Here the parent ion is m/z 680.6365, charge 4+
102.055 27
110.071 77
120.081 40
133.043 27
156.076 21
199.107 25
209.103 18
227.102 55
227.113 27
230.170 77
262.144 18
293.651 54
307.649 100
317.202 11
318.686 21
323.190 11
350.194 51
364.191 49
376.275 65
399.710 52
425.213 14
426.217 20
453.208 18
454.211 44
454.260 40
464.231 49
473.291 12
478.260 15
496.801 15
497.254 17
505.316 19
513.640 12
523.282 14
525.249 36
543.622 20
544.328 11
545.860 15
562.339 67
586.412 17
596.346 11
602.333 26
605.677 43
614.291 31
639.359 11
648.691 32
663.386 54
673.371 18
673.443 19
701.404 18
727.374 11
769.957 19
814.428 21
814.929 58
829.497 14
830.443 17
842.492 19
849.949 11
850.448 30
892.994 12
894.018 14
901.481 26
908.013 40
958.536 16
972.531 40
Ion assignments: 376.275 y1, 505.316 y2, 562.339 y3, 663.386 y4, 545.860 b5++, 769.957 b9++, 513.640 b9+++, 908.013 b11++, 605.677 b11+++, 972.531 b12++, 648.691 b12+++, 544.328 y3-H2O, 323.190 y4-H2O++, 102.055 imm. E, 120.081 imm. F, 230.170 intact tag
Top hit: (+229.16)-RFSLK(+229.16)PYTSFEELTGEK(+229.16)
Certainty: firm, 99%
Calculated mass: 2718.5201 Da
Intensity explained: 30%
Protein match: Prostaglandin G/H synthase 2 (Ptgs2, Q05769)
Location: 455-471
Protein's organism: Mus musculus
Residues whose order the peaks leave open: R1-K5, P6-S9, F10-E11

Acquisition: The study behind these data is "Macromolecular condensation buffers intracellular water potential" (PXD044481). The sample under study is from Mus musculus. Enzyme: trypsin. Spectra from Q Exactive, fragmentation method HCD.